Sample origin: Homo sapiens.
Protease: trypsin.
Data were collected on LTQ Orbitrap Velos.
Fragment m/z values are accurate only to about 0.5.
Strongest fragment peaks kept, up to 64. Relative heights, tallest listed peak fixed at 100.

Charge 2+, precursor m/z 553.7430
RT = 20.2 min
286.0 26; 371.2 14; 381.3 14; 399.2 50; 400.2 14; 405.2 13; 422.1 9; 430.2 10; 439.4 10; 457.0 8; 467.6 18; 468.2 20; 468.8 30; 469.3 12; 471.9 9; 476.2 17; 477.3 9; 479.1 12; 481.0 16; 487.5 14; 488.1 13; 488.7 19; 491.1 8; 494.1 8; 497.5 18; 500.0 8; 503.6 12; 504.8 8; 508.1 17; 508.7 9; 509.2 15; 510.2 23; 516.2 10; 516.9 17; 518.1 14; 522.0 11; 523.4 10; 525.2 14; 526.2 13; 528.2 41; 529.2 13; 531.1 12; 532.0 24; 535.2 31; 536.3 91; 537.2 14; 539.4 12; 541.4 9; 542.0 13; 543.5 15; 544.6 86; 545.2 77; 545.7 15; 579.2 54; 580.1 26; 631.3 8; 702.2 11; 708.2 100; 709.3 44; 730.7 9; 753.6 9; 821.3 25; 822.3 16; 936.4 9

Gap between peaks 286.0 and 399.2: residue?
The two peaks differ by 113.2; this matches leucine or isoleucine (L/I), residue mass 113.1.

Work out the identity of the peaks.
* 405.2 = y3
* 476.2 = y4
* 579.2 = y5
* 708.2 = y6
* 821.3 = y7
* 525.2 = y9++
* 286.0 = b3
* 399.2 = b4
* 528.2 = b5
* 631.3 = b6
* 702.2 = b7
* 510.2 = b5-H2O
* 371.2 = a4
* 544.6 = prec-H2O++
* 400.2 = b4 isotope
* 529.2 = b5 isotope
* 580.1 = y5 isotope
* 709.3 = y6 isotope
* 822.3 = y7 isotope

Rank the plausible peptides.
#1 GDLLECADDR: 99%

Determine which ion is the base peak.
What appears at m/z 708.2 is y6, namely the last 6 residues (ECADDR), charge 1+.